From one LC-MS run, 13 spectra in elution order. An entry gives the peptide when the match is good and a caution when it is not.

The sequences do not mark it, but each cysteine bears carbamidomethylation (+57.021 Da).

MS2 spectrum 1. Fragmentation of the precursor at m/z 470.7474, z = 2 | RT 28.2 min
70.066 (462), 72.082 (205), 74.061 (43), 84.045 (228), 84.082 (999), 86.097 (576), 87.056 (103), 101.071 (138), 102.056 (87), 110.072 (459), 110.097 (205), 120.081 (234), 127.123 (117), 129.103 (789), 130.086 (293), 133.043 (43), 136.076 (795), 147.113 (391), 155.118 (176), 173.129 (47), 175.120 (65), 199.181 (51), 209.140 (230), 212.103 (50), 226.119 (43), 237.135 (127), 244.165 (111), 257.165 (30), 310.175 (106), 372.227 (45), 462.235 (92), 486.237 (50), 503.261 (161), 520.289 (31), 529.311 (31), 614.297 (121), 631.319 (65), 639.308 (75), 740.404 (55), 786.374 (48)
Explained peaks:
y1: 147.113
y2: 310.175
y5: 639.308
y6: 786.374
b1: 155.118
b4: 503.261
b5: 631.319
y1-H2O: 129.103
y1-NH3: 130.086
b4-NH3: 486.237
b5-NH3: 614.297
a1: 127.123
precursor-NH3++: 462.235
imm Q-NH3: 84.045
imm K-NH3: 84.082
imm N: 87.056
imm Q: 101.071
imm F: 120.081
imm Y: 136.076
Hits:
1. [Delta:H(2)C(2)]-KFSNQYK, probability 90%

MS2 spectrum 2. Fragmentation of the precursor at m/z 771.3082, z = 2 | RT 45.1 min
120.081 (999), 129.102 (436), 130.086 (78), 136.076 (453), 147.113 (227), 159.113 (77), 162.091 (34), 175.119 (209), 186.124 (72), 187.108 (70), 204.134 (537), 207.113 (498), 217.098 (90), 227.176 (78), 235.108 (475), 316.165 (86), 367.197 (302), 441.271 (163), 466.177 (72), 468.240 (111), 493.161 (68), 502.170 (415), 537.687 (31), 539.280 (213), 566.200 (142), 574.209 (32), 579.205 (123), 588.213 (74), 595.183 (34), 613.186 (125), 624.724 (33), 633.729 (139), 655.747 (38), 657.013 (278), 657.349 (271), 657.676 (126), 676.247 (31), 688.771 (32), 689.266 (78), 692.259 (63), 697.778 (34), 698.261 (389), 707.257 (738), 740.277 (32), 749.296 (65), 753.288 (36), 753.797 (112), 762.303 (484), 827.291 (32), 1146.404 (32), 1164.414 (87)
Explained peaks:
y1: 147.113
y2: 204.134
y3: 367.197
y4: 468.240
y5: 539.280
y6: 692.259
y14++: 697.778
b2: 235.108
y1-H2O: 129.102
y1-NH3: 130.086
y2-H2O: 186.124
y2-NH3: 187.108
y14-H2O++: 688.771
y14-NH3++: 689.266
b2-H2O: 217.098
b3-H2O: 316.165
a2: 207.113
precursor-H2O++: 762.303
imm F: 120.081
imm Y: 136.076
Hits:
1. FSVSGEGEGDATYGK + a calcium ion in place of two protons (+37.947 Da) (site open), probability 90%

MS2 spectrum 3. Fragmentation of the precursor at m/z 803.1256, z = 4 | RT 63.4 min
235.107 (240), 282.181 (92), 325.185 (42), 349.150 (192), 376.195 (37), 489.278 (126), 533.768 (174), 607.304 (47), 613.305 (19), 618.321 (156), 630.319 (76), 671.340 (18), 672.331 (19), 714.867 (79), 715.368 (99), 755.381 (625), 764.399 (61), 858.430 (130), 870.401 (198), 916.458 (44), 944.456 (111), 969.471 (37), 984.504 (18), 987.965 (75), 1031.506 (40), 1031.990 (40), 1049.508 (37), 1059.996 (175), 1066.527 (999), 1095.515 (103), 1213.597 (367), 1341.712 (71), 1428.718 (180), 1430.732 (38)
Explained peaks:
y3: 376.195
y4: 489.278
y5: 618.321
y6: 755.381
y7: 870.401
y8: 969.471
y9: 1066.527
y9++: 533.768
y10: 1213.597
y10++: 607.304
y11++: 671.340
y12: 1428.718
y12++: 714.867
y13++: 764.399
y15++: 858.430
y17++: 944.456
y18++: 987.965
y20++: 1059.996
y21++: 1095.515
b2: 235.107
b3: 349.150
b6: 630.319
y9-NH3: 1049.508
b6-NH3: 613.305
internal PLA: 282.181
internal NPL: 325.185
y12++ isotope: 715.368
Hits:
1. YANPLASSSEAGSSGN[Deamidated]GMVSKFPVDHEINSR, probability 98%

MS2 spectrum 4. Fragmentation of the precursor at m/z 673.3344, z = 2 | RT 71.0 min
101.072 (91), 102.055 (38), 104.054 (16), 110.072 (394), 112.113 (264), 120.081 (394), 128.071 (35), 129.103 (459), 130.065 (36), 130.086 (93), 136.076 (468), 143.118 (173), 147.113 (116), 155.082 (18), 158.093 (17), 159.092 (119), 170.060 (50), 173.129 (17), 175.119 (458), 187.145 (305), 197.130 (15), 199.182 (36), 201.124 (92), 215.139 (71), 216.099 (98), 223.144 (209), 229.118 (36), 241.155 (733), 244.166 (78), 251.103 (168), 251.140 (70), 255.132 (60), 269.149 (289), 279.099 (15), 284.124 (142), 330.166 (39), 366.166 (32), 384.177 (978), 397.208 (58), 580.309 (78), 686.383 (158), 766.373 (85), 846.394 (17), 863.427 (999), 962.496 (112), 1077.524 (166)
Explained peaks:
y1: 175.119
y7: 863.427
y8: 962.496
y9: 1077.524
b2: 269.149
b3: 384.177
y1-NH3: 158.093
y7-NH3: 846.394
b2-H2O: 251.140
b3-H2O: 366.166
a1: 128.071
a2: 241.155
internal PG: 155.082
internal VP: 197.130
internal ID-CO: 201.124
internal ID: 229.118
internal PGE: 284.124
internal PGEI: 397.208
imm E: 102.055
imm Y: 136.076
Hits:
1. [Delta:H(2)C(2)]-EIDVPGEIYER, probability 70%
2. [Delta:H(2)C(2)]-ELDVPGEIYER, probability 15%
These differ only by I and L, which have the same mass.

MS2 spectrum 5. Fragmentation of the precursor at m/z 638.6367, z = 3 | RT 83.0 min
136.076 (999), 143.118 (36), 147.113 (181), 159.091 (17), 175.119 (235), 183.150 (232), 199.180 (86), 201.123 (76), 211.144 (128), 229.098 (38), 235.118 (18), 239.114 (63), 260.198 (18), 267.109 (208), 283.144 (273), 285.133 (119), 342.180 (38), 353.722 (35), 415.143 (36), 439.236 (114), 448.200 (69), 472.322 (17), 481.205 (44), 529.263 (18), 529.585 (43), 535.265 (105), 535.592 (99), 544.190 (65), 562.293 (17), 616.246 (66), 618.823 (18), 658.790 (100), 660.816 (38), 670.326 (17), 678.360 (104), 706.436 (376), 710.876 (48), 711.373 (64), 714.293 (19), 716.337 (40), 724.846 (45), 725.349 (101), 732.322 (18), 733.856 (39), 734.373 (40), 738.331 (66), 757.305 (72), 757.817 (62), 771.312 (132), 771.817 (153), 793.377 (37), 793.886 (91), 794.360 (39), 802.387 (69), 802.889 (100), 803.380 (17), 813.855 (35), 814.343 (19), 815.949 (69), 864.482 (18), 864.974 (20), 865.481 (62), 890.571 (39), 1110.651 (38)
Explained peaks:
y1: 147.113
y2: 260.198
y12++: 733.856
y13++: 802.387
b3: 448.200
b6++: 415.143
b8++: 544.190
b11++: 714.293
b12++: 771.312
y12-H2O++: 724.846
y12-NH3++: 725.349
y13-H2O++: 793.377
y13-NH3++: 793.886
a2: 283.144
internal INN: 342.180
imm Y: 136.076
b12++ isotope: 771.817
y13++ isotope: 802.889
Hits:
1. YFHEVDEELINNLIK with a calcium ion in place of two protons (+37.947 Da) (unlocalised), probability 90%

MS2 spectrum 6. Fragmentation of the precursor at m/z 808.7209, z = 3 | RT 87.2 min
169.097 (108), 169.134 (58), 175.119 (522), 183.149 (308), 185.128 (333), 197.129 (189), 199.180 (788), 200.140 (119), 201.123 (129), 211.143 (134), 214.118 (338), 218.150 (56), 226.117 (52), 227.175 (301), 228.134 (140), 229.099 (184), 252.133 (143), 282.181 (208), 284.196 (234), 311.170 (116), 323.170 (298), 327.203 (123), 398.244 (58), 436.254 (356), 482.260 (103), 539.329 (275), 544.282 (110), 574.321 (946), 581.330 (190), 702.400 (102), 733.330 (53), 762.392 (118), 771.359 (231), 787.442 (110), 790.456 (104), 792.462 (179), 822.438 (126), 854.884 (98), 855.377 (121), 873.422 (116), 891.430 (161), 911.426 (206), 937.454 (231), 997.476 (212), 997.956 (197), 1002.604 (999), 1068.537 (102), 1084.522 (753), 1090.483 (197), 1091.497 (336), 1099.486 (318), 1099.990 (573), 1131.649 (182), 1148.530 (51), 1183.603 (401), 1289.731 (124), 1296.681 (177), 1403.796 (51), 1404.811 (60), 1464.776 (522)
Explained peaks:
y1: 175.119
y6: 762.392
y7: 891.430
y16++: 854.884
y17++: 911.426
y21++: 1099.486
y21+++: 733.330
b2: 227.175
b3: 284.196
y7-H2O: 873.422
y21-H2O++: 1090.483
a2: 199.180
internal LGG: 228.134
internal GPP: 252.133
y21++ isotope: 1099.990
Hits:
1. LLGFGDLGGPPLSAAEEYSLHSR, carrying a calcium ion in place of two protons (+37.947 Da) at an undetermined site, probability 40%

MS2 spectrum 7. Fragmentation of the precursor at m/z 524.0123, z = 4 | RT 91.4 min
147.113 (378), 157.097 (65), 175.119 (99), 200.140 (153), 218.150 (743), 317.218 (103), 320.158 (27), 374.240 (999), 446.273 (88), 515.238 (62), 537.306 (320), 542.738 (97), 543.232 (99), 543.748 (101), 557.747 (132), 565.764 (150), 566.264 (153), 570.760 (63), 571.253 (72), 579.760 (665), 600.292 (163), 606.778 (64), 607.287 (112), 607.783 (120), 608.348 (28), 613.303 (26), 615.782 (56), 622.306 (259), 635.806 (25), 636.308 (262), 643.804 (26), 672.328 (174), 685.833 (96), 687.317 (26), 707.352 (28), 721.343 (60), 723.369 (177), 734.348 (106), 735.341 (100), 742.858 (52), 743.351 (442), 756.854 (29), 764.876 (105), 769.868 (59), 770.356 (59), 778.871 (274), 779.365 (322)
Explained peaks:
y1: 147.113
y2: 218.150
y3: 317.218
y4: 374.240
y5: 537.306
y6: 608.348
y7: 723.369
y11++: 615.782
y12++: 672.328
b10++: 579.760
b11++: 636.308
b12++: 685.833
b13++: 743.351
b14++: 778.871
y2-H2O: 200.140
y11-H2O++: 606.778
y11-NH3++: 607.287
y14-NH3++: 742.858
b10-H2O++: 570.760
b10-NH3++: 571.253
b13-H2O++: 734.348
b14-H2O++: 769.868
b14-NH3++: 770.356
internal GV: 157.097
internal YGV: 320.158
Hits:
1. TNKFTSAIQEIVDAYGVAK plus a potassium ion in place of a proton (+37.956 Da), site not determined, probability 90%

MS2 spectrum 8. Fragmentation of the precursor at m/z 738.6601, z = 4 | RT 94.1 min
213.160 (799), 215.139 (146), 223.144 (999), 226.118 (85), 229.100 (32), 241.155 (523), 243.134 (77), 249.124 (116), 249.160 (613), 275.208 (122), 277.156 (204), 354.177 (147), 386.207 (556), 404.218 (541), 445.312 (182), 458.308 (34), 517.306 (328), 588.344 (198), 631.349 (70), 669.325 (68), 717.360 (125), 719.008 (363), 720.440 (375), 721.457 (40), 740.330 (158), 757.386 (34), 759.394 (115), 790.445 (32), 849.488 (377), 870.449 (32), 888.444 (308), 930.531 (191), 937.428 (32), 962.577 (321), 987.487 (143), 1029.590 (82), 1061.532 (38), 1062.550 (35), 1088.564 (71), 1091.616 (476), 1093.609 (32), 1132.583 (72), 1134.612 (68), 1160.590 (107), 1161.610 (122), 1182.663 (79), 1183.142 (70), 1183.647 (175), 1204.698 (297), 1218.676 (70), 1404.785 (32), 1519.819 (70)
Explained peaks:
y2: 275.208
y4: 445.312
y6: 720.440
y7: 849.488
y8: 962.577
y9: 1091.616
y10: 1204.698
y12: 1404.785
y13: 1519.819
y21++: 1182.663
b2: 241.155
b3: 404.218
b4: 517.306
b5: 588.344
b2-H2O: 223.144
b3-H2O: 386.207
a2: 213.160
internal IE-CO: 215.139
internal PAG: 226.118
internal IE: 243.134
internal YI-CO: 249.160
internal YI: 277.156
internal PAGQ: 354.177
Hits:
1. [Delta:H(2)C(2)]-ITYIAPAGQYSLKDTVIELEFQGIKK, probability 90%

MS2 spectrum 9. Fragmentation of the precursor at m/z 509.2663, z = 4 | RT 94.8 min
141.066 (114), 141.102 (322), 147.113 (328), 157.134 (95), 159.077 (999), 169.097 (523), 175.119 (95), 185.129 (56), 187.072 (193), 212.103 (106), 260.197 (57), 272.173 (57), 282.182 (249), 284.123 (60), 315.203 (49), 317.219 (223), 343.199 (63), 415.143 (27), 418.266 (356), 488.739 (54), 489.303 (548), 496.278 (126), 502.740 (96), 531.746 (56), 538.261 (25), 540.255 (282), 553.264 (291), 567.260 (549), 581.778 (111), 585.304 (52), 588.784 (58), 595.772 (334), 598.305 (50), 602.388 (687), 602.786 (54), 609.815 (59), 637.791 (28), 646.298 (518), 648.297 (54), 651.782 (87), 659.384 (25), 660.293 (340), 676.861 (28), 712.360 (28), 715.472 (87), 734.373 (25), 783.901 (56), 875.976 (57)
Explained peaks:
y1: 147.113
y2: 260.197
y3: 317.219
y4: 418.266
y5: 489.303
y6: 602.388
y7: 715.472
y14++: 734.373
y15++: 783.901
y17++: 875.976
b2: 187.072
b3: 284.123
a2: 159.077
internal AP-CO: 141.102
internal AL-CO: 157.134
internal AP: 169.097
internal AL: 185.129
internal PAL: 282.182
internal LATG: 343.199
Hits:
1. DAPALVDLATGQEILATGIK with a calcium ion in place of two protons (+37.947 Da); the site is not settled, probability 90%

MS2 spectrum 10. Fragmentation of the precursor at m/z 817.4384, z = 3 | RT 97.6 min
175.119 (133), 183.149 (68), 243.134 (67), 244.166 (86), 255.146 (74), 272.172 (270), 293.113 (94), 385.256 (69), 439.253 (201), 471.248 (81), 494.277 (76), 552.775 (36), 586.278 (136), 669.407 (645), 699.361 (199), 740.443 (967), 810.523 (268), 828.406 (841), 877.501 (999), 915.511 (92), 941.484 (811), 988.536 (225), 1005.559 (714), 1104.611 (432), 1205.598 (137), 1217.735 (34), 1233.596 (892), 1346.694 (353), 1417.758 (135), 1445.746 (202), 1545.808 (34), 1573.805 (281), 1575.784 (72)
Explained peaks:
y1: 175.119
y2: 272.172
y3: 385.256
y6: 669.407
y7: 740.443
y8: 877.501
y8++: 439.253
y9: 1005.559
b5: 586.278
b6: 699.361
b7: 828.406
b8: 941.484
b8++: 471.248
b9++: 552.775
b10: 1233.596
b12: 1445.746
b13: 1573.805
y2-NH3: 255.146
y9-NH3: 988.536
a10: 1205.598
a12: 1417.758
a13: 1545.808
internal IE: 243.134
internal YE: 293.113
Hits:
1. [Delta:H(2)C(2)]-RGCSVIELYELVQHAGNILPR, probability 50%

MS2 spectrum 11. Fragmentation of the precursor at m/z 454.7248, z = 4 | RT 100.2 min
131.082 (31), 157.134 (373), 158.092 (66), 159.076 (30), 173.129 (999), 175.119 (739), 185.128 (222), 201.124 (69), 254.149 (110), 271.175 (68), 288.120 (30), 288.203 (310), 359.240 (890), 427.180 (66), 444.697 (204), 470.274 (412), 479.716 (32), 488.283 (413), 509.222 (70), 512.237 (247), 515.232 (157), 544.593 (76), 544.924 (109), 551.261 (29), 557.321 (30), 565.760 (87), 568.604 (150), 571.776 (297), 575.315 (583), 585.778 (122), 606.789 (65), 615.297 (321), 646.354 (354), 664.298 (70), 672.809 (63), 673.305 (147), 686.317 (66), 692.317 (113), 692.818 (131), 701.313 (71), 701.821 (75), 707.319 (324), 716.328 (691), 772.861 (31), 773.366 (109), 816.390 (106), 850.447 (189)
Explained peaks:
y1: 175.119
y2: 288.203
y3: 359.240
y4: 488.283
y5: 575.315
y6: 646.354
y8: 850.447
y9++: 509.222
y10++: 565.760
y11++: 615.297
y12++: 672.809
y13++: 716.328
y14++: 772.861
y15++: 816.390
b2: 185.128
y1-NH3: 158.092
y2-NH3: 271.175
y4-H2O: 470.274
y11-NH3++: 606.789
y12-NH3++: 664.298
y13-H2O++: 707.319
b3-H2O: 254.149
a2: 157.134
internal AS-CO: 131.082
internal AS: 159.076
internal SI-CO: 173.129
internal SI: 201.124
internal ASE: 288.120
Hits:
1. IASISDVIEGFASEALR with a calcium ion in place of two protons (+37.947 Da); the site is not settled, probability 90%

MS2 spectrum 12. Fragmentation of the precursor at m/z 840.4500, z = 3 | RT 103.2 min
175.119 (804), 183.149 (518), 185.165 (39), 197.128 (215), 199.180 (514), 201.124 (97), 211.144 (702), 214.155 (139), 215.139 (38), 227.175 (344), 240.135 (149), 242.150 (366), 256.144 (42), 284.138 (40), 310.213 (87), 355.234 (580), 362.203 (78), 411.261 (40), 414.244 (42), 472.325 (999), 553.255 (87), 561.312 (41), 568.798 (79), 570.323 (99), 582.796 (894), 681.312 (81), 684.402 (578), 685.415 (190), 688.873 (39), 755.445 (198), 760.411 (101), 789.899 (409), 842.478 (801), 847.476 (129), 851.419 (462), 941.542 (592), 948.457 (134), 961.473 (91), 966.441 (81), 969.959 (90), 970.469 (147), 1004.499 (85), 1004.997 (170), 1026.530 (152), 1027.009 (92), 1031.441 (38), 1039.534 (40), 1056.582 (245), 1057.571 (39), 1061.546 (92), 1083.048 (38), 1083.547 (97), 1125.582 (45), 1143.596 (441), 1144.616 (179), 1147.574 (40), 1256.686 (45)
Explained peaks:
y1: 175.119
y4: 472.325
y6: 684.402
y7: 755.445
y8: 842.478
y9: 941.542
y10: 1056.582
y11: 1143.596
y12: 1256.686
y18++: 969.959
y19++: 1026.530
y20++: 1083.048
b2: 227.175
b3: 355.234
y5-NH3: 570.323
y10-NH3: 1039.534
y11-H2O: 1125.582
y18-NH3++: 961.473
b10-NH3: 1147.574
a2: 199.180
internal LS: 201.124
internal LQ-CO: 214.155
internal LQ: 242.150
y18++ isotope: 970.469
y20++ isotope: 1083.547
Hits:
1. ILQLLSETVEVLSDVSAPDLALR with a potassium ion in place of a proton (+37.956 Da) (unlocalised), probability 90%

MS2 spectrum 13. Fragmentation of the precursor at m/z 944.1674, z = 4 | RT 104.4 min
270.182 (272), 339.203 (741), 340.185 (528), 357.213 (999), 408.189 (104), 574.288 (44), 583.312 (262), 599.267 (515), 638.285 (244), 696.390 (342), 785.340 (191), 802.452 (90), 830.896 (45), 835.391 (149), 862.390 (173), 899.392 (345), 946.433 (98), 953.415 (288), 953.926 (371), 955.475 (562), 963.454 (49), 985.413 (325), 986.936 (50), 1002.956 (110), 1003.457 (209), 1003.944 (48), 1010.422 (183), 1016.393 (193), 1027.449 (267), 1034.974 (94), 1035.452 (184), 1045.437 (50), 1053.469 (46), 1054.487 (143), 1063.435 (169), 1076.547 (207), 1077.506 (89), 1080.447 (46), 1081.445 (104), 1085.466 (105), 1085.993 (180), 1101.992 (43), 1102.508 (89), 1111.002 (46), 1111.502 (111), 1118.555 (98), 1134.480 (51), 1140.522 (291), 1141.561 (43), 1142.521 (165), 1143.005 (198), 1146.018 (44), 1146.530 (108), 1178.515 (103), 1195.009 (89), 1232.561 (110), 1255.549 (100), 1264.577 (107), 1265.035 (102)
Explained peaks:
y3: 408.189
y5: 638.285
y6: 785.340
y7: 899.392
y8: 1027.449
y9: 1140.522
y14++: 862.390
y16++: 985.413
y17++: 1034.974
y18++: 1085.466
y19++: 1142.521
b3: 357.213
b5: 583.312
b6: 696.390
b9: 955.475
b10: 1118.555
b21++: 1111.002
y7-CH4SO: 835.391
y8-CH4SO: 963.454
y8-NH3: 1010.422
y17-CH4SO++: 1002.956
y22-NH3++: 1255.549
b3-H2O: 339.203
b3-NH3: 340.185
b21-H2O++: 1101.992
b21-NH3++: 1102.508
internal PEIGSD: 599.267
y17-CH4SO++ isotope: 1003.457
b21++ isotope: 1111.502
Hits:
1. DKLPEIGSDYEGDANTVMDAVEFVLQNFTEM[Oxidation]NK with a calcium ion in place of two protons (+37.947 Da); the site is not settled, probability 90%

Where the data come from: Organism(s): Arabidopsis thaliana. Sample conditions: strain: Col-0; material: roots; treatment: naphthyl acetic acid; dose: 5 µM; time: 3 days after treatment (17 days growth); medium: 0.3x Murashige and Skoog, 1% sucrose, liquid; extract: anti-GFP co-immunoprecipitation of crosslinked microsomes. Proteins were proteolysed with trypsin. The mass spectrometer was Q Exactive.